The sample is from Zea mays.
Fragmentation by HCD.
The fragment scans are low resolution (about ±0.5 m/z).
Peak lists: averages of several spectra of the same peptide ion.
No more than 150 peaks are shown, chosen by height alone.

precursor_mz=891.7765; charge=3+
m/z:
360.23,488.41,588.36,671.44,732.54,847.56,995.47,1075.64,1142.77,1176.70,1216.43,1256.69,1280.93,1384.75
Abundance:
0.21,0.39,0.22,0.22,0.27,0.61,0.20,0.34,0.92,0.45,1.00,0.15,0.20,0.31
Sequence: LEFTC[+57.0215]TAFREEITIDDMLIVEK, highly likely
Mods: carbamidomethylation on C5; Elemental formula: C118H189N27O39S2; Calculated mass: 2672.3077 Da; Matched intensity: 82%; Stretches of unproven order: T4-E11, I14-D15, M17-L18, I19-K22
Peak annotations: 488.41 = y4; 732.54 = y6; 847.56 = y7; 1075.64 = y9; 1142.77 = y19 2+; 1176.70 = y10; 1216.43 = y20 2+; 1280.93 = y21 2+; 1384.75 = b11